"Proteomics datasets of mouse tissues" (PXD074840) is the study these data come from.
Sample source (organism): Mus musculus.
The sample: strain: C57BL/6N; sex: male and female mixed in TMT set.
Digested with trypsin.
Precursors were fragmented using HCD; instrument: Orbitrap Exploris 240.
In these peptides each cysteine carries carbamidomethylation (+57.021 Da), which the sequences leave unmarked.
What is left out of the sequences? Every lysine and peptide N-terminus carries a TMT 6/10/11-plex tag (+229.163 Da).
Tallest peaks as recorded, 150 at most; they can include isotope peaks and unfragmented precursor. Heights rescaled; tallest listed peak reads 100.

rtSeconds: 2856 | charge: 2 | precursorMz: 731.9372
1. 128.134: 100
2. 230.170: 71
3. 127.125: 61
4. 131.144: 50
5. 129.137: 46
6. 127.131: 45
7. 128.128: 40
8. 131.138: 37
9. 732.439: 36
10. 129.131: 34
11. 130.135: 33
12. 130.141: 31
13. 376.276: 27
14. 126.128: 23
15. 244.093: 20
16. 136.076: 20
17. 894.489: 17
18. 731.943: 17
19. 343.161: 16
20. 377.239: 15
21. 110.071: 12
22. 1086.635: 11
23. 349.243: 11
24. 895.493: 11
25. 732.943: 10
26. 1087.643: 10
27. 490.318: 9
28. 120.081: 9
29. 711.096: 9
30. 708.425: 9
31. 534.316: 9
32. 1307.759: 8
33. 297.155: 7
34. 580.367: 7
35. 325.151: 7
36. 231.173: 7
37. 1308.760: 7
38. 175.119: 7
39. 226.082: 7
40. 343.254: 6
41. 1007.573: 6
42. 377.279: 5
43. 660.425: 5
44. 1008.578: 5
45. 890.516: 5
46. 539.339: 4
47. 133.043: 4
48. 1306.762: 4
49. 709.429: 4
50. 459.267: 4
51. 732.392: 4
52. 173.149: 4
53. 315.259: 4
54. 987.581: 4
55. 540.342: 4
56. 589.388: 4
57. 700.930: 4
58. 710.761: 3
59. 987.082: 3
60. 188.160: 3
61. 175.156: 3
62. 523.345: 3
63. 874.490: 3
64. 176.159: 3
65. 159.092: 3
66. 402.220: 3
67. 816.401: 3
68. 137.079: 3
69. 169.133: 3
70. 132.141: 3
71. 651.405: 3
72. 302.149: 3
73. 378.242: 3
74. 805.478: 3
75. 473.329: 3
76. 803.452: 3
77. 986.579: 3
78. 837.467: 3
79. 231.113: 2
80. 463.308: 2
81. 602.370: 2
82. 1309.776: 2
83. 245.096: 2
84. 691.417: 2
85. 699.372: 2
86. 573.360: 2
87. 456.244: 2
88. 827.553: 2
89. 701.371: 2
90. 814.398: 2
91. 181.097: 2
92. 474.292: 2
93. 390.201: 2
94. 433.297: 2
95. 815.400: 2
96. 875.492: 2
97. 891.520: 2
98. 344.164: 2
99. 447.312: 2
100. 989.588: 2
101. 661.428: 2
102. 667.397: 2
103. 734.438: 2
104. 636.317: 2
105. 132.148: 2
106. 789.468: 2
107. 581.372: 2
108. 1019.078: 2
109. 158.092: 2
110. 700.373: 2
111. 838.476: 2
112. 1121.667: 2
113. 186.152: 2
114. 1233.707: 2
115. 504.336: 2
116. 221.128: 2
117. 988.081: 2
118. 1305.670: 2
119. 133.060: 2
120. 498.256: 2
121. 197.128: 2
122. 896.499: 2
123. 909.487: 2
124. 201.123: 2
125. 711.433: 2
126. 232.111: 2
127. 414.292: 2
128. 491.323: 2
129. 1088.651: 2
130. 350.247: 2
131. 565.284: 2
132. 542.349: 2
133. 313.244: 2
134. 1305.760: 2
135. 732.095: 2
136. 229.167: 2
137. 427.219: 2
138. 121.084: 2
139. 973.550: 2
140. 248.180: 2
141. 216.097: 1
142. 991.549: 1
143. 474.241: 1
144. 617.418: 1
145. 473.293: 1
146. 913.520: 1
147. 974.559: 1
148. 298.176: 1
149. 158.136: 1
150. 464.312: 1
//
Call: FPVTEAVNK [very high, 99%]
Molecular formula: C62[13C]8H113N13[15N]2O18
Monoisotopic mass: 1461.8597 Da
Error: +0.1 ppm
Matched intensity: 64%
Backbone bonds with an ion: 8 of 8
From protein: Plectin (Plec, Q9QXS1)
Residues: 4474-4482
Protein's organism: Mus musculus
Observed mass: 1461.860 Da
Order taken from the database: none
Labelled peaks:
376.276 → y(1)
490.318 → y(2)
589.388 → y(3)
660.425 → y(4)
789.468 → y(5)
890.516 → y(6)
989.588 → y(7)
1086.635 → y(8)
377.239 → b(1)
474.292 → b(2)
573.360 → b(3)
803.452 → b(5)
874.490 → b(6)
973.550 → b(7)
473.293 → y(2)-NH3
349.243 → a(1)
731.943 → precursor 2+
298.176 → int. PVT
427.219 → int. PVTE
498.256 → int. PVTEA
120.081 → immonium F
230.170 → cleaved tag
126.128 → reporter
127.125 → reporter
127.131 → reporter
128.128 → reporter
128.134 → reporter
129.131 → reporter
129.137 → reporter
130.135 → reporter
130.141 → reporter
131.138 → reporter
131.144 → reporter
121.084 → immonium F iso1
132.141 → reporter iso1
132.148 → reporter iso1
231.173 → cleaved tag iso1
350.247 → a(1) iso1
377.279 → y(1) iso1
378.242 → b(1) iso1
491.323 → y(2) iso1
661.428 → y(4) iso1
875.492 → b(6) iso1
891.520 → y(6) iso1
974.559 → b(7) iso1
1087.643 → y(8) iso1
1088.651 → y(8) iso2